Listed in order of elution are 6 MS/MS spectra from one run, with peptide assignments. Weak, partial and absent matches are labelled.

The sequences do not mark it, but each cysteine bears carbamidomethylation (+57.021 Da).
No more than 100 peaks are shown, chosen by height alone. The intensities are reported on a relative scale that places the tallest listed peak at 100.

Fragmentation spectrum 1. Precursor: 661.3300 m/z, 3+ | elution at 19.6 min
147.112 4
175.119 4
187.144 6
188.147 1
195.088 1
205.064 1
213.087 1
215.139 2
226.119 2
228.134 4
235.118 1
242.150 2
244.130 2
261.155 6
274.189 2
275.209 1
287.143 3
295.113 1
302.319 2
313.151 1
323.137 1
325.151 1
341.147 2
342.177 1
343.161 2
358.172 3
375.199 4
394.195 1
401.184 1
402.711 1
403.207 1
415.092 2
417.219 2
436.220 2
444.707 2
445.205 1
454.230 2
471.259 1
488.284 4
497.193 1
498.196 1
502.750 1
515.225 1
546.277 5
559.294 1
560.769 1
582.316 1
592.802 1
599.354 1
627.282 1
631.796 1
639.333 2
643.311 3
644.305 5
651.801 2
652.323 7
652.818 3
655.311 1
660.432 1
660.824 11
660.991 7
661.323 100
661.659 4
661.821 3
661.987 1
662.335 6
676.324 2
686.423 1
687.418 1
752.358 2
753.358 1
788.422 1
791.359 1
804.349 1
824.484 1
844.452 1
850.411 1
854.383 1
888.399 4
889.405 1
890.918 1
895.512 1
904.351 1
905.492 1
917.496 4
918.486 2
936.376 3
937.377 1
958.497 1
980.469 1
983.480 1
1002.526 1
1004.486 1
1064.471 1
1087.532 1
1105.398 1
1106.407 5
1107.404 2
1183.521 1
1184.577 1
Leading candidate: RFWNGCDKPTSEEVKK via the M+1 peak
Estimated confidence: 60%
Also possible: something unlisted (prob. 40%)
Annotation: 147.112 y1, 275.209 y2, 631.796 b10^2, 643.311 b5-H2O, 644.305 b5-NH3, 652.323 y11-NH3^2, 655.311 precursor-NH3^3, 660.991 precursor^3, 661.323 precursor^3+i, 661.659 precursor^3+2i, 661.987 precursor^3+3i, 804.349 b13^2, 917.496 y8, 936.376 b7, 937.377 b7+i, 1064.471 b8

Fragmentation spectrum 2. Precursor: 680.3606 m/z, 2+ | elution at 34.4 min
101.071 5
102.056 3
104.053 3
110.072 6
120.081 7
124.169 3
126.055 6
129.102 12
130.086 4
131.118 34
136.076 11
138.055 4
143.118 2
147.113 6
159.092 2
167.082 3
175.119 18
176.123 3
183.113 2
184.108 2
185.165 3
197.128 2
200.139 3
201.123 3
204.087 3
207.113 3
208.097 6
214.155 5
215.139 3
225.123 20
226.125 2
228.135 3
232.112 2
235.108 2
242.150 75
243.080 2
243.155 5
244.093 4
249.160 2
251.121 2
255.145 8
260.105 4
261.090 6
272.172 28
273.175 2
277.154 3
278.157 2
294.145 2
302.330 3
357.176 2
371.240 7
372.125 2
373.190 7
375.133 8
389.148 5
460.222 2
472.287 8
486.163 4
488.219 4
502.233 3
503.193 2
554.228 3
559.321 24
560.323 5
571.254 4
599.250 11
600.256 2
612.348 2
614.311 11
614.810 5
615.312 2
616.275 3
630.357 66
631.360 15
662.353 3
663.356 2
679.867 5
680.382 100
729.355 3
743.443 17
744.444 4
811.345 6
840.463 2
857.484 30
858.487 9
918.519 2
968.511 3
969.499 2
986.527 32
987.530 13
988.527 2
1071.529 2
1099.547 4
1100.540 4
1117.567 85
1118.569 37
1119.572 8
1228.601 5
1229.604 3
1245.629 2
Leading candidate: IQMENIASTVPR via the M+1 peak
Estimated confidence: 99%
Calculated monoisotopic mass: 1357.7024 Da
Annotation: 101.071 imm Q, 102.056 imm E, 104.053 imm M, 175.119 y1, 176.123 y1+i, 183.113 TV-H2O internal, 197.128 VP internal, 200.139 NI-CO internal, 201.123 TV internal, 214.155 a2, 225.123 b2-NH3, 226.125 b2-NH3+i, 228.135 NI internal, 232.112 QM-CO internal, 242.150 b2, 243.080 ME-H2O internal, 243.155 b2+i, 244.093 EN internal, 255.145 y2-NH3, 260.105 QM internal, 261.090 ME internal, 272.172 y2, 273.175 y2+i, 357.176 ENI internal, 371.240 y3, 373.190 b3, 375.133 MEN internal, 389.148 QME internal, 472.287 y4, 488.219 MENI internal, 502.233 b4, 503.193 QMEN internal, 559.321 y5, 560.323 y5+i, 599.250 b5-NH3, 600.256 b5-NH3+i, 612.348 y6-H2O, 614.311 y11-H2O^2, 614.810 y11-H2O^2+i, 615.312 y11-H2O^2+2i, 616.275 b5, 630.357 y6, 631.360 y6+i, 729.355 b6, 743.443 y7, 744.444 y7+i, 840.463 y8-NH3, 857.484 y8, 858.487 y8+i, 968.511 y9-H2O, 969.499 y9-NH3, 986.527 y9, 987.530 y9+i, 988.527 y9+2i, 1099.547 y10-H2O, 1100.540 y10-NH3, 1117.567 y10, 1118.569 y10+i, 1119.572 y10+2i, 1228.601 y11-NH3, 1229.604 y11-NH3+i, 1245.629 y11

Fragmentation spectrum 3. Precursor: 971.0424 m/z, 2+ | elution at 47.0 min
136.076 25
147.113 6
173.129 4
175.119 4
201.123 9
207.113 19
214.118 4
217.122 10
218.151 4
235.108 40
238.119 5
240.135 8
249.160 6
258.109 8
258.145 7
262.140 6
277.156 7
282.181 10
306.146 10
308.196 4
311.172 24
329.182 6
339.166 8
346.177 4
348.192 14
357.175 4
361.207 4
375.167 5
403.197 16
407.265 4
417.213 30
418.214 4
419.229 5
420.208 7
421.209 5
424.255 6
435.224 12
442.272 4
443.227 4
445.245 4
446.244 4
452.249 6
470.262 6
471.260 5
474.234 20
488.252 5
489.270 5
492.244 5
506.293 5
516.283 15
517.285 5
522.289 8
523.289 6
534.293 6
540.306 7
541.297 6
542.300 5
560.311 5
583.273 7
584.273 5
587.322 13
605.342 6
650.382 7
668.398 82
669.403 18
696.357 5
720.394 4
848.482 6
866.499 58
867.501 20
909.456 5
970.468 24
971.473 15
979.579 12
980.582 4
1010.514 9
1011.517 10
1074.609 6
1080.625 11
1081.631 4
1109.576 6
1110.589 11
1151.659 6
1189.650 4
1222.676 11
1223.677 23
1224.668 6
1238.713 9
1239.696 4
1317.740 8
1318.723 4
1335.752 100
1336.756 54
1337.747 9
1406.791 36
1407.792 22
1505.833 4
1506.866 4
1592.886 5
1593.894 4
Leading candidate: AYLSVAPSATLPTPPLVDK via the M+1 peak
Estimated confidence: 99%
Calculated monoisotopic mass: 1939.0666 Da
Annotation: 136.076 imm Y, 147.113 y1, 173.129 LS-CO internal, 201.123 LS internal, 207.113 a2, 235.108 b2, 240.135 SVA-H2O internal, 249.160 YL-CO internal, 258.145 SVA internal, 262.140 y2, 277.156 YL internal, 308.196 PPL internal, 348.192 b3, 357.175 PSAT internal, 361.207 y3, 407.265 PPLV internal, 417.213 b4-H2O, 418.214 b4-H2O+i, 435.224 b4, 470.262 PSATL internal, 516.283 b5-H2O, 517.285 b5-H2O+i, 522.289 PPLVD internal, 523.289 PPLVD internal+i, 534.293 b5, 587.322 b6-H2O, 650.382 y6-H2O, 668.398 y6, 669.403 y6+i, 848.482 y8-H2O, 866.499 y8, 867.501 y8+i, 979.579 y9, 980.582 y9+i, 1080.625 y10, 1081.631 y10+i, 1151.659 y11, 1317.740 y13-H2O, 1318.723 y13-NH3, 1335.752 y13, 1336.756 y13+i, 1406.791 y14, 1407.792 y14+i, 1592.886 y16, 1593.894 y16+i

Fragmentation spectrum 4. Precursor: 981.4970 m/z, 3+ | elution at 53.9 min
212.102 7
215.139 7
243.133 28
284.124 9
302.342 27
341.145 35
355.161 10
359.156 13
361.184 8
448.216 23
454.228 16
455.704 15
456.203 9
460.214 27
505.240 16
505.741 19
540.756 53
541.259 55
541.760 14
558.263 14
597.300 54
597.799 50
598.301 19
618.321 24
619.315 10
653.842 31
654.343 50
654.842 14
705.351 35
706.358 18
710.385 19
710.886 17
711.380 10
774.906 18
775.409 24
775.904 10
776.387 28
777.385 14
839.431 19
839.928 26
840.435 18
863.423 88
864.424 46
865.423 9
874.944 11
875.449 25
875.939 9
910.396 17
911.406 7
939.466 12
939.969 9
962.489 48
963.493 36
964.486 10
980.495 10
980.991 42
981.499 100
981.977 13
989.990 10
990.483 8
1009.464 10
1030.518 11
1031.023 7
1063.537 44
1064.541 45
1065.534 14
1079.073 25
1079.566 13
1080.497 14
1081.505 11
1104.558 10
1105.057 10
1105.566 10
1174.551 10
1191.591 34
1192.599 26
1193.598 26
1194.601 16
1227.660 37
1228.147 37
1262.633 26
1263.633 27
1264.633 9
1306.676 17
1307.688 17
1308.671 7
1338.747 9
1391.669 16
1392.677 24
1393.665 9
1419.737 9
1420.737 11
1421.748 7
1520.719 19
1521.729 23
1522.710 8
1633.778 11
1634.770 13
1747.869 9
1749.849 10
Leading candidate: STRDPTHDVALLLEEAQTVSASGISGER via the M+3 peak
Estimated confidence: 80%
Also possible: STRDPTHDVALLLEEAQ(deam)TVSASGISGER via the M+2 peak (prob. 15%)
The 1 Da shift has two readings: isotope or deamidation.
Annotation (top candidate): 215.139 LE-CO internal, 243.133 LE internal, 361.184 y3, 448.216 y4, 455.704 b8^2, 456.203 b8^2+i, 460.214 b4, 505.240 b9^2, 505.741 b9^2+i, 540.756 b10^2, 541.259 b10^2+i, 541.760 b10^2+2i, 597.300 b11^2, 597.799 b11^2+i, 598.301 b11^2+2i, 618.321 y6, 653.842 b12^2, 654.343 b12^2+i, 654.842 b12^2+2i, 705.351 y7, 706.358 y7+i, 710.385 b13^2, 710.886 b13^2+i, 774.906 b14^2, 775.409 b14^2+i, 775.904 b14^2+2i, 776.387 y8, 777.385 y8+i, 839.431 b15^2, 839.928 b15^2+i, 840.435 b15^2+2i, 863.423 y9, 864.424 y9+i, 865.423 y9+2i, 874.944 b16^2, 875.449 b16^2+i, 910.396 b8, 911.406 b8+i, 962.489 y10, 963.493 y10+i, 980.495 precursor^3, 1009.464 b9, 1030.518 b19-NH3^2, 1031.023 b19-NH3^2+i, 1063.537 y11, 1064.541 y21-NH3^2, 1080.497 b10, 1081.505 b10+i, 1191.591 y12, 1192.599 y12+i, 1193.598 y12+2i, 1194.601 y12+3i, 1262.633 y13, 1263.633 y13+i, 1264.633 y13+2i, 1306.676 b12, 1307.688 b12+i, 1391.669 y14, 1392.677 y14+i, 1419.737 b13, 1420.737 b13+i, 1421.748 b13+2i, 1520.719 y15, 1521.729 y15+i, 1633.778 y16, 1634.770 y16+i

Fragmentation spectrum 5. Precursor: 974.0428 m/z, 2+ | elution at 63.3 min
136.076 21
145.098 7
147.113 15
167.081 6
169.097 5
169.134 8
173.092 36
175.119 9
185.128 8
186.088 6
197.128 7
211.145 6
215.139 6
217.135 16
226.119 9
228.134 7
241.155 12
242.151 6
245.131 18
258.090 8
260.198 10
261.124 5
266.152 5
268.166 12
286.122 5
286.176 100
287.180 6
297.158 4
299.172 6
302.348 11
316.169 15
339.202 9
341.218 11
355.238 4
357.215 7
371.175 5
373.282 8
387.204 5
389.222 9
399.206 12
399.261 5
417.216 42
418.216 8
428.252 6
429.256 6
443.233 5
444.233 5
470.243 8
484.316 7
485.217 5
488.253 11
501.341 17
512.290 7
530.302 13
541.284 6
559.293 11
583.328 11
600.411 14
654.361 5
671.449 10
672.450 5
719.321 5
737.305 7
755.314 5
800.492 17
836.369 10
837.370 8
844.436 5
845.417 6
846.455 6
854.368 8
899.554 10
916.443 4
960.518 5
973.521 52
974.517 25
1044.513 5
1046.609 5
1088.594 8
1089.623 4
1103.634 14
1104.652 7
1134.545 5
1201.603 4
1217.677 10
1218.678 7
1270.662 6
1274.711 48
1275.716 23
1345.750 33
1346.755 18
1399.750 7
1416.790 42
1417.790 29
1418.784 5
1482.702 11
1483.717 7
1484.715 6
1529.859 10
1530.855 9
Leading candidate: TALMIAAGNGFVEAVQLLK via the M+1 peak
Estimated confidence: 99%
Calculated monoisotopic mass: 1945.0707 Da
Annotation: 145.098 a2, 147.113 y1, 173.092 b2, 185.128 AL internal, 217.135 LM-CO internal, 228.134 VQ internal, 242.151 QL internal, 245.131 LM internal, 260.198 y2, 268.166 b3-H2O, 286.176 b3, 287.180 b3+i, 299.172 AVQ internal, 316.169 ALM internal, 341.218 VQL internal, 373.282 y3, 387.204 MIAA internal, 389.222 a4, 399.206 b4-H2O, 417.216 b4, 418.216 b4+i, 429.256 ALMI internal, 484.316 y4-NH3, 501.341 y4, 512.290 b5-H2O, 530.302 b5, 583.328 b6-H2O, 600.411 y5, 654.361 b7-H2O, 671.449 y6, 672.450 y6+i, 800.492 y7, 899.554 y8, 1046.609 y9, 1103.634 y10, 1217.677 y11, 1218.678 y11+i, 1274.711 y12, 1275.716 y12+i, 1345.750 y13, 1346.755 y13+i, 1399.750 y14-NH3, 1416.790 y14, 1417.790 y14+i, 1418.784 y14+2i, 1529.859 y15, 1530.855 y15+i

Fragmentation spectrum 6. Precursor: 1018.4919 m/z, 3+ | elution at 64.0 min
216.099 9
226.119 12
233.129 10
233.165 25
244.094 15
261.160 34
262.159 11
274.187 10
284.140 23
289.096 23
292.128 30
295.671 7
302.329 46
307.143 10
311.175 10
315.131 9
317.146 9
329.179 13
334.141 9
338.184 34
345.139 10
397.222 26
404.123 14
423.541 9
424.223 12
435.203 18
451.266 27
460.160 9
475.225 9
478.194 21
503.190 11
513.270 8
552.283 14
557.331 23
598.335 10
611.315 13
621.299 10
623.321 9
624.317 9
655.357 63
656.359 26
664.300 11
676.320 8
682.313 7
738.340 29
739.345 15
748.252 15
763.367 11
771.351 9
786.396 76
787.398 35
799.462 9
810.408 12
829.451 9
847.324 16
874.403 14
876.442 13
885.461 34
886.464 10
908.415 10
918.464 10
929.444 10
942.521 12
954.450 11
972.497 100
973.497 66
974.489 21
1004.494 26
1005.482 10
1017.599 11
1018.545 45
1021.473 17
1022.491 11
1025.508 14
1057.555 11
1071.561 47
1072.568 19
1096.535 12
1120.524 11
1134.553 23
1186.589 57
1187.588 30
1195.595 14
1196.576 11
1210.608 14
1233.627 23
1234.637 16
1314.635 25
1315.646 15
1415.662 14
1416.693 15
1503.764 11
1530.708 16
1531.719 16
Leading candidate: FIYQADPWLVCQDTQDVSVMGFLYR via the M+2 peak
Estimated confidence: 98%
Calculated monoisotopic mass: 3050.4307 Da
Annotation: 216.099 QD-CO internal, 233.165 a2, 244.094 QD internal, 261.160 b2, 284.140 PW internal, 289.096 CQ internal, 292.128 YQ internal, 315.131 QAD internal, 338.184 y2, 345.139 QDT internal, 397.222 PWL internal, 404.123 CQD internal, 424.223 b3, 435.203 VMGF internal, 451.266 y3, 478.194 YQAD internal, 503.190 VCQD internal, 552.283 b4, 598.335 y4, 623.321 b5, 655.357 y5, 656.359 y5+i, 738.340 b6, 739.345 b6+i, 786.396 y6, 787.398 y6+i, 885.461 y7, 886.464 y7+i, 972.497 y8, 973.497 y8+i, 1021.473 b8, 1071.561 y9, 1072.568 y9+i, 1134.553 b9, 1186.589 y10, 1187.588 y10+i, 1233.627 b10, 1234.637 b10+i, 1314.635 y11, 1315.646 y11+i, 1530.708 y13, 1531.719 y13+i

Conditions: Sample source (organism): Giardia duodenalis assemblage B. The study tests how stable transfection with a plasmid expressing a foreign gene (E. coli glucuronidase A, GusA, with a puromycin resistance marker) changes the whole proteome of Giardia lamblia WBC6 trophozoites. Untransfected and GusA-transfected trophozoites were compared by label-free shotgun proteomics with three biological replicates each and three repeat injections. Conditions of this sample: strain: WBC6; material: trophozoites; genotype: wild type (untransfected); medium: modified TYI-S-33. The digestion used trypsin. The spectra come from Q Exactive HF, and fragmentation was by HCD.